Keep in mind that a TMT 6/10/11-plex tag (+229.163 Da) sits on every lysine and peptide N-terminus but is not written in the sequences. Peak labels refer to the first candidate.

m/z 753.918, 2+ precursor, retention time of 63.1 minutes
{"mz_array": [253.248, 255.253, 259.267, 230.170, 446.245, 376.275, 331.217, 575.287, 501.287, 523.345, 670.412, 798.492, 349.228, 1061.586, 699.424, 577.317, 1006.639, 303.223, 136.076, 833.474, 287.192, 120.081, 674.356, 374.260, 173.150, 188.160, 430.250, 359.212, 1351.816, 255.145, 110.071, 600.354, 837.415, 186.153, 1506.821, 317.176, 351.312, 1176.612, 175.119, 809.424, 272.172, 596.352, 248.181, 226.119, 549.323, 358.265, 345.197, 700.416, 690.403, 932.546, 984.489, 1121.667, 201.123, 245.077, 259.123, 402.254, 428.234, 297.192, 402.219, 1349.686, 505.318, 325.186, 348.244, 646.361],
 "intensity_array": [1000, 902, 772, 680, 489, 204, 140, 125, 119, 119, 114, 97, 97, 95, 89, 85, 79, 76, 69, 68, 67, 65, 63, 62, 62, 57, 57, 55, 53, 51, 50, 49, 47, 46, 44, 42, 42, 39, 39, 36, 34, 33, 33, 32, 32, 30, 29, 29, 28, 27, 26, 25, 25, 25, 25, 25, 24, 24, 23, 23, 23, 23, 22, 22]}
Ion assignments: 376.28 (y1 +K), 523.35 (y2 +F), 670.41 (y3 +F), 833.47 (y4 +Y), 932.55 (y5 +V), 1061.59 (y6 +E), 1176.61 (y7 +N[+0.9840]), 331.22 (b1 +T), 446.25 (b2 +N[+0.9840]), 575.29 (b3 +E), 674.36 (b4 +V), 837.42 (b5 +Y), 984.49 (b6 +F), 358.27 (y1-H2O), 428.23 (b2-H2O), 303.22 (a1), 646.36 (a4), 809.42 (a5), 1506.82 (parent), 120.08 (imm F), 136.08 (imm Y), 230.17 (whole tag)
Leading candidate: TN[+0.9840]EVYFFK (99%)
Modifications: deamidation on N2
Chemical formula: C67[13C]8H109N11[15N]2O19
Monoisotopic mass: 1505.8172 Da
Backbone bonds with an ion: 7 of 7
Order not shown by the fragments: none

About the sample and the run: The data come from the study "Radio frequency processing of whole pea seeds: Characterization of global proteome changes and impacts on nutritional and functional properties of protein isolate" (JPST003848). Sample species: Lathyrus oleraceus subsp. oleraceus. Experimental condition: material: seed protein isolate. The digesting enzyme was trypsin. Measurements were performed with Q Exactive as the instrument.